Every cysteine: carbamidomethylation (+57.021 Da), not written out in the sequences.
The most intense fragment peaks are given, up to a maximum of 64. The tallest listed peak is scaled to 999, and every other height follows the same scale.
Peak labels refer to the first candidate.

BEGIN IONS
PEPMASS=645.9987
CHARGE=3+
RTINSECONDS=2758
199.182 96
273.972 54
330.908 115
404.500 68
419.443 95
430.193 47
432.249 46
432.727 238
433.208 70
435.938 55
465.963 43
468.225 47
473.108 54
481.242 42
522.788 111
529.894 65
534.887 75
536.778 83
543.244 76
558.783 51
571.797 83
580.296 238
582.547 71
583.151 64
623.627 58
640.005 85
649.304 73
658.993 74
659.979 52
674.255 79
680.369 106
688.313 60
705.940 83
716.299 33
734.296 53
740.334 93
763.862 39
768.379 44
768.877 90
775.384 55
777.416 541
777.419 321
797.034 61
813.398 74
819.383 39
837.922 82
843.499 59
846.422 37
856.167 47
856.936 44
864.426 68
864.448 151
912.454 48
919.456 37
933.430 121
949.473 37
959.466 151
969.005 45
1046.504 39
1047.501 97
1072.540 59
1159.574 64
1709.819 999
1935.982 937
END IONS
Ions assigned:
432.249: y4
680.369: y6 +FT
777.416: y7 +P
864.448: y8 +S
432.727: y8 2+
768.379: y14 2+
1709.819: y16 +SS
959.466: b9
1072.540: b10 +I
536.778: b10 2+
1159.574: b11 +S
580.296: b11 2+
837.922: b16 2+
846.422: y8-H2O
199.182: a2
640.005: precursor-H2O 3+
1935.982: precursor
433.208: internal SPFT
Candidate peptides:
1. LLSSAKDEDISPFTAVDK (highly likely, 90%)
PTMs: none
Molecular formula: C85H138N20O31
Theoretical neutral mass: 1934.9837 Da
Bond coverage: 8 of 17
Measured neutral mass: 1934.974 Da
Order not fixed by the main ion series: A5-D9, F13-T14, A15-V16, D17-K18

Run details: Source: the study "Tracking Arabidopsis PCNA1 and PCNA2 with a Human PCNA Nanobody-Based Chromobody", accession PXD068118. The sample comes from Arabidopsis thaliana. The protease used was trypsin. The mass spectrometer used for acquisition was timsTOF Pro 2.